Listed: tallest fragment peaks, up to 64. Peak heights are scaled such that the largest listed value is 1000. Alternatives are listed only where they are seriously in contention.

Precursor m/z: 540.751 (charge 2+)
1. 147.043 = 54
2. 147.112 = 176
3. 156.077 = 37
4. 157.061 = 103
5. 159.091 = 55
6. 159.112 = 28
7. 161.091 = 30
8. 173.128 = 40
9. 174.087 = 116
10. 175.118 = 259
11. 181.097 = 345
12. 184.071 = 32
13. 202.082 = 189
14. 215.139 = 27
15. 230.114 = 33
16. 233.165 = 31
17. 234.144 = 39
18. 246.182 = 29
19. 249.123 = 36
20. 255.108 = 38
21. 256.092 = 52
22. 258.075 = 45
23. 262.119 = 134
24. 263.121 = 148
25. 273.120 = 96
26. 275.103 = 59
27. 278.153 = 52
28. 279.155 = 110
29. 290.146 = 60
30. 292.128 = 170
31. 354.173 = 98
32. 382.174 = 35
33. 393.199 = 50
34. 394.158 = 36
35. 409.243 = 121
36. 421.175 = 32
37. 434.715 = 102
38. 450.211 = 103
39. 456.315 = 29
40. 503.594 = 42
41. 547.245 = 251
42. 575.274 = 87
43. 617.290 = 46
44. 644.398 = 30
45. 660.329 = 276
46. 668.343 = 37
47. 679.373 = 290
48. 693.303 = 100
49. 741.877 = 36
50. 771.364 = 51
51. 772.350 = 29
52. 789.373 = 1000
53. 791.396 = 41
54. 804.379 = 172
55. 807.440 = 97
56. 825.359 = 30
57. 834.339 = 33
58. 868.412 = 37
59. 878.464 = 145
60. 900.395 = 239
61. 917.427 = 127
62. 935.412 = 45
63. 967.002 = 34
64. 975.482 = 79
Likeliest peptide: YQEIQEDR
Match confidence: almost certain, 99%
Modifications: none | Intensity explained: 42% | Protein match: Coiled-coil domain-containing protein 9B (CCDC9B, Q6ZUT6) | Residues: 84-91 | Species: Homo sapiens | Measured neutral mass: 1079.487 Da
Peak annotations: 175.118: y1 | 290.146: y2 | 547.245: y4 | 660.329: y5 | 789.373: y6 | 917.427: y7 | 292.128: b2 | 421.175: b3 | 273.120: y2-NH3 | 771.364: y6-H2O | 772.350: y6-NH3 | 900.395: y7-NH3 | 450.211: y7-H2O^2 | 275.103: b2-NH3

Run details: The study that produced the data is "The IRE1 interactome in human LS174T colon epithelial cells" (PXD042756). The sample was obtained from Homo sapiens. Conditions of this sample: strain: LS174T; material: colon epithelial cell line. The enzyme used for digestion was trypsin. Instrument | Q Exactive. Peaks come from MaxQuant's processed lists, in which most multiply charged fragments are given as 1+.